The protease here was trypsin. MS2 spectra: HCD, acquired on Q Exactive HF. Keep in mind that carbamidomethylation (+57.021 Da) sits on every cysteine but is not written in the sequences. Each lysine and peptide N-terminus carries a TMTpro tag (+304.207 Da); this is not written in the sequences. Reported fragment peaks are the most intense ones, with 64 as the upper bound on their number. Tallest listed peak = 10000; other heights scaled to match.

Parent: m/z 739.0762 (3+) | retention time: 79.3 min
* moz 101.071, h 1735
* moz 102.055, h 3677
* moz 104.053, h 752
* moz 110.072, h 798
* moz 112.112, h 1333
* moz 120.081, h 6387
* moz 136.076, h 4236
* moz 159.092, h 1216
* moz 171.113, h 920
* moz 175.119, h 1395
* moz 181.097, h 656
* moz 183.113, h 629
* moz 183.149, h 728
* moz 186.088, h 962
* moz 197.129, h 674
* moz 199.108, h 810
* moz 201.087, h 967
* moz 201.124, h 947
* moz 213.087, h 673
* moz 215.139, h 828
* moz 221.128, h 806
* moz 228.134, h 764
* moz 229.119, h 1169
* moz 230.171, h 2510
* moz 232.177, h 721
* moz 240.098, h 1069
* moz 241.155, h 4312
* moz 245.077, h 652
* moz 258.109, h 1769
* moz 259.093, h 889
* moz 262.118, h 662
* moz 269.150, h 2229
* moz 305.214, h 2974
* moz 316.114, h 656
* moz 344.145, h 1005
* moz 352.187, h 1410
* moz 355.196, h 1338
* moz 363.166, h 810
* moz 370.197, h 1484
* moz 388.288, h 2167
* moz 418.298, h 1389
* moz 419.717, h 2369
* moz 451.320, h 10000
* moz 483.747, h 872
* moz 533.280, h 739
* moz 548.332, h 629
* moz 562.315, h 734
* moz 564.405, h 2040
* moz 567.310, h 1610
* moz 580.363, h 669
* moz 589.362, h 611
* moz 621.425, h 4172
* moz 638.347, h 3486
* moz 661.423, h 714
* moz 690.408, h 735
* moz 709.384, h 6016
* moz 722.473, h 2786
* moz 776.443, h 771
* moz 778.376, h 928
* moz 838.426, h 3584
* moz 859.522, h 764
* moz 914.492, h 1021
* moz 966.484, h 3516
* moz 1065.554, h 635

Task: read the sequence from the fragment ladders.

The precursor at m/z 739.0762 with charge 3+ has a neutral mass of 2214.207 Da.

From a start of water plus a proton (19.018), the y ions read from the C-terminal end:
y1 451.320: +432.302 = K(+304.21)
y2 564.405: +113.085 = L/I
y3 621.425: +57.020 = G
y4 722.473: +101.048 = T
From the end of the y ladder to the whole peptide (MH+): 1492.74 = a gap, not read here

b ions: N-terminus first, starting mass one proton (1.007):
b2 567.310: +566.303 = a gap that could be D + F, or M + M, after taking off the terminal +304.21
b3 638.347: +71.037 = A
b4 709.384: +71.037 = A
b5 838.426: +129.042 = E
b6 966.484: +128.058 = Q
b7 1065.554: +99.070 = V

b 1065.554 plus y 722.473 differs from the neutral mass plus two protons by 428.19 = a gap, not read here

These steps get as far as [566.303 Da]AAEQV[428.19 Da]TGLK, leaving the gaps open. I and L are not distinguished.

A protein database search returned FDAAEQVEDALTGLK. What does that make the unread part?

566.303 Da is (tmtpro)-FD, whose residues add up to 566.303.
428.19 Da is EDAL, whose residues add up to 428.191.
Peptide mass: 2214.203 Da (calculated).

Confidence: 99%
Assignments: 101.07 (imm(Q)), 102.06 (imm(E)), 120.08 (imm(F)), 171.11 (int. GL), 197.13 (int. LT-18), 201.09 (int. AE), 201.12 (int. VE-28), 215.14 (int. LT), 228.13 (int. QV), 229.12 (int. VE), 240.10 (int. EQ-18), 245.08 (int. ED), 258.11 (int. EQ), 305.21 (tag ion), 316.11 (int. EDA), 344.15 (int. VED), 451.32 (y1), 564.41 (y2), 567.31 (b2), 621.43 (y3), 638.35 (b3), 709.38 (b4), 722.47 (y4), 838.43 (b5), 966.48 (b6), 1065.55 (b7)